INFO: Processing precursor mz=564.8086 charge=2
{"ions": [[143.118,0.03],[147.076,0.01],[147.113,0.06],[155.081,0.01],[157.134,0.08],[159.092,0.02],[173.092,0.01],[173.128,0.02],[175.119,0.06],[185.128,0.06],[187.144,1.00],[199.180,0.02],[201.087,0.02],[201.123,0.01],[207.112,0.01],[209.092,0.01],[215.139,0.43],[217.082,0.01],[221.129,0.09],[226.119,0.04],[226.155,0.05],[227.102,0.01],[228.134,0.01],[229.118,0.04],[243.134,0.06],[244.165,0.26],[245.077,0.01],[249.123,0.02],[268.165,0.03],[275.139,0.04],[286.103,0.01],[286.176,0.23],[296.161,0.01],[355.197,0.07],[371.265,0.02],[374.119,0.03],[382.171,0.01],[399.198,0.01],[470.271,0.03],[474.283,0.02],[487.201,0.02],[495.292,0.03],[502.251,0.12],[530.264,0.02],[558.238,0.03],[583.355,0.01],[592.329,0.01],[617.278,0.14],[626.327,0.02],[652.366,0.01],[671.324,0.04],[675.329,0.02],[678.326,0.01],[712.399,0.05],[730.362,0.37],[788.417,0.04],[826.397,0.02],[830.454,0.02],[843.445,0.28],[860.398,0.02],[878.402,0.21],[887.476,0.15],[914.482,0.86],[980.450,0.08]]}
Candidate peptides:
  TLALLDEEPK | 99%
Formula: C50H85N11O18 | Calculated monoisotopic mass: 1127.6074 Da | Protein's organism: Mus musculus | Precursor neutral mass: 1127.603 Da | Order taken from the database: T1-L2
Peak labels: 187.144 a2; 914.482 y8; 215.139 b2; 730.362 y6; 843.445 y7; 244.165 y2; 286.176 b3; 617.278 y5; 502.251 y4; 157.134 internal-LA-28; 355.197 y3-18; 185.128 internal-LA; 147.113 y1; 226.155 y2-18; 229.118 internal-LD; 268.165 b3-18; 374.119 internal-DEE; 487.201 internal-LDEE; 201.123 internal-LD-28; 209.092 internal-EP-18; 217.082 internal-DE-28; 245.077 internal-DE; 227.102 internal-EP

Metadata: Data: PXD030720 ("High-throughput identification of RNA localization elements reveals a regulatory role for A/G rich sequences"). The sample was obtained from Mus musculus. Sample conditions: material: RNA pull-down eluate from differentiated neuronal cell lysate; extract: desthiobiotinylated RNA affinity purification. The digestion used trypsin. Measured on Q Exactive HF. The peak lists were processed by MaxQuant, which moves fragments of known charge to their 1+ m/z.